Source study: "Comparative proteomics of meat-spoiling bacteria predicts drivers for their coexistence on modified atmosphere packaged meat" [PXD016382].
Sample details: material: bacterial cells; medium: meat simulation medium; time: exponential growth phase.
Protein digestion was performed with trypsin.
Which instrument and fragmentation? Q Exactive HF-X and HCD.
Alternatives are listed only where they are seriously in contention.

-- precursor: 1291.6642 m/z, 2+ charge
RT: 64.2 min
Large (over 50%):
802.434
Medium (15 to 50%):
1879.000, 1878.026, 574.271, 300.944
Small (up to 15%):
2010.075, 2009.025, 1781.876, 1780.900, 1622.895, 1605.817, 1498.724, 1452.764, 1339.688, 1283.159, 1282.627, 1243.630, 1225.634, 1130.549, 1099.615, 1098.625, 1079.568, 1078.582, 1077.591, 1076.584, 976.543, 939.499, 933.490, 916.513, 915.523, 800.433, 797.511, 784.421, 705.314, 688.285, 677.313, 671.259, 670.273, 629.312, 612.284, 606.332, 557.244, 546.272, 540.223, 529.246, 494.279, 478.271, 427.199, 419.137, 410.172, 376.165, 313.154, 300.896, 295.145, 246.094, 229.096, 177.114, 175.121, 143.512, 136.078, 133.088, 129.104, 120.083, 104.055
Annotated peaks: 175.121 -> y(1) | 494.279 -> y(4) | 802.434 -> y(8) | 915.523 -> y(9) | 1078.582 -> y(10) | 1225.634 -> y(11) | 1339.688 -> y(12) | 1452.764 -> y(13) | 1622.895 -> y(15) | 1878.026 -> y(18) | 939.499 -> y(18)++ | 2009.025 -> y(19) | 313.154 -> b(3) | 427.199 -> b(4) | 574.271 -> b(5) | 705.314 -> b(6) | 1130.549 -> b(11) | 1243.630 -> b(12) | 1780.900 -> b(16) | 295.145 -> b(3)-H2O | 410.172 -> b(4)-NH3 | 557.244 -> b(5)-NH3 | 688.285 -> b(6)-NH3 | 546.272 -> a(5) | 677.313 -> a(6) | 1283.159 -> prec-NH3++ | 229.096 -> NN internal | 376.165 -> NNF internal | 529.246 -> PPGGYG internal | 104.055 -> immonium M | 120.083 -> immonium F | 136.078 -> immonium Y
Candidate sequences:
1) PTNNFMPSAGLINFYLPPGGYGVR - almost certain
Mods: none
Chemical formula: C120H176N30O32S
Calculated monoisotopic mass: 2581.2788 Da
Precursor error: +13.6 ppm
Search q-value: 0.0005
Protein match: Biotin carboxylase (accC, A0A2X0Q9Z0)
Position in protein: 345-368
Protein's organism: Brochothrix thermosphacta
Observed mass: 2581.314 Da
Residues the ladder does not order: P1-N3, P7-A9, G10-L11, P17-G20, Y21-V23